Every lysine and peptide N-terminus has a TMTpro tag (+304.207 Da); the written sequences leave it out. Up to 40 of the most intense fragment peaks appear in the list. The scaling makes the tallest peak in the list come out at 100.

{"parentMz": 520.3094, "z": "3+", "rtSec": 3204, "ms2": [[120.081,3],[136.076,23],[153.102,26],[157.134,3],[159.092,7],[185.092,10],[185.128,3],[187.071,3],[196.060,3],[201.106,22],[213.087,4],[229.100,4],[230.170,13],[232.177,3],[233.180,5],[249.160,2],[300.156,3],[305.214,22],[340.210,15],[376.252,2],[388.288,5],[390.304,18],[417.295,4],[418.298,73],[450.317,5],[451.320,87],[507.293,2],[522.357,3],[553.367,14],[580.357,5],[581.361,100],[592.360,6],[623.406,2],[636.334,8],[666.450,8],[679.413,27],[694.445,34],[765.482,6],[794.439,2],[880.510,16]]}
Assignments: 136.076 = immonium Y, 157.134 = internal-LA-CO, 185.092 = internal-DP-CO, 185.128 = internal-LA, 187.071 = internal-AD, 201.106 = internal-PM-CO, 213.087 = internal-DP, 229.100 = internal-PM, 300.156 = internal-LAD, 305.214 = intact tag, 340.210 = y3++, 390.304 = a1, 418.298 = b1, 451.320 = y1, 553.367 = a2, 581.361 = b2, 666.450 = a3, 679.413 = y3, 694.445 = b3, 765.482 = b4, 794.439 = y4, 880.510 = b5
Match: LYLADPMK (confidence 99%)
Modified residues: only the fixed ones | Intensity explained: 82% | Bonds covered: 6 of 7 | Organism: Homo sapiens | Neutral mass: 1557.906 Da

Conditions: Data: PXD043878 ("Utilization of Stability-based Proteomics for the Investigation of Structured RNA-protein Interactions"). Source organism: Homo sapiens. Sample details: strain: LNCaP; material: nuclear lysate. Digest: trypsin. Fragment spectra were generated by HCD and measured on Orbitrap Exploris 480.